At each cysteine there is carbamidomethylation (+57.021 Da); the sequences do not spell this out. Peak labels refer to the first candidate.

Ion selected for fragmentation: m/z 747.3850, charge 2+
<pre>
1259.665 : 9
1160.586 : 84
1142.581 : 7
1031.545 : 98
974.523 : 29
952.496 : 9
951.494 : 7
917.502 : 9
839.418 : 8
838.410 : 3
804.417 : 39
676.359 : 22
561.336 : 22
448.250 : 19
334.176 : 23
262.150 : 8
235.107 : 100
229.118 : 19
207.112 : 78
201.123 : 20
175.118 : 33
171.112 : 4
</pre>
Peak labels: y1 +R at 175.12, y2 +S at 262.15, y4 +SV at 448.25, y5 +L at 561.34, y6 +D at 676.36, y7 +Q at 804.42, y8 +L at 917.50, y9 +G at 974.52, y10 +G at 1031.55, y11 +E at 1160.59, y12 +V at 1259.67, b2 +SF at 235.11, b3 +V at 334.18, y11-H2O at 1142.58, a2 at 207.11, internal-GL at 171.11, internal-LS at 201.12, internal-VE at 229.12
Assignment: SFVEGGLQDLSVSR, 99%
Modified residues: none; Chemical formula: C64H104N18O23; Calculated monoisotopic mass: 1492.7522 Da; Cleavages seen: 11 of 13; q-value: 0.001; Precursor neutral mass: 1492.755 Da; Residues whose order the peaks leave open: S1-F2, S11-V12

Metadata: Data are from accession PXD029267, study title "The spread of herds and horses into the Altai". Dental calculus demineralised in 0.5 M EDTA, reduced, alkylated, trypsin digested via FASP (Z samples) or SP3 (DA samples), C18 StageTip clean-up; nanoLC C18 HSS T3, data-dependent HCD top-12 on Q Exactive or Q Exactive HF. Experimental condition: organism: Homo sapiens; material: dental calculus (ancient). Protein digestion was performed with trypsin. Analysis was carried out on Q Exactive HF.